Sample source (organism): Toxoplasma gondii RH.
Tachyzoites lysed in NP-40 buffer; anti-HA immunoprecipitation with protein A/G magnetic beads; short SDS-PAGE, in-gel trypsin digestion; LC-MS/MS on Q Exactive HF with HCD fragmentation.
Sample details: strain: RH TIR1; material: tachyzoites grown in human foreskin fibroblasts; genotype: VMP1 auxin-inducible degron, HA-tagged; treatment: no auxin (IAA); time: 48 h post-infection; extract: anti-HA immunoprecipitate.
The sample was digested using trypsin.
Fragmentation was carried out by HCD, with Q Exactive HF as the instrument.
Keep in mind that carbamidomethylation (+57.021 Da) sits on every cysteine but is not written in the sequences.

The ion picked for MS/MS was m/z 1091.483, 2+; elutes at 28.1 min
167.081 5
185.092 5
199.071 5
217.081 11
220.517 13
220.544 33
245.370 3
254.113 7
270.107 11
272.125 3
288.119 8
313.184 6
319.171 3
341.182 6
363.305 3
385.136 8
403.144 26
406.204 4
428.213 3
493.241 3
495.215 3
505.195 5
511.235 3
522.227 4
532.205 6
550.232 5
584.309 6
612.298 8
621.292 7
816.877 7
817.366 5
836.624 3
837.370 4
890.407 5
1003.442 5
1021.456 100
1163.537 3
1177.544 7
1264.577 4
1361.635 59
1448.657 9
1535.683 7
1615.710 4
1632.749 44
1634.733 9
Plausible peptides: {"DTADFPSSPSGVPSSEAGSSGSR": 0.99}
Calculated mass: 2180.9458 Da; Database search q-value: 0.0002; Neutral mass: 2180.951 Da; Residues the ladder does not order: D1-T2, G11-V12, P13-S14, S15-E16, A17-G18, G21-R23
Peak labels: 319.171: y3; 406.204: y4; 493.241: y5; 621.292: y7; 837.370: y9; 1021.456: y11; 511.235: y11^2; 1177.544: y13; 1264.577: y14; 1361.635: y15; 1448.657: y16; 1535.683: y17; 1632.749: y18; 816.877: y18^2; 890.407: y19^2; 217.081: b2; 288.119: b3; 403.144: b4; 1003.442: y11-18; 1615.710: y18-17; 199.071: b2-18; 270.107: b3-18; 385.136: b4-18; 532.205: b5-18; 167.081: int PS-18; 185.092: int PS; 254.113: int PSS-18; 272.125: int PSS; 341.182: int PSGV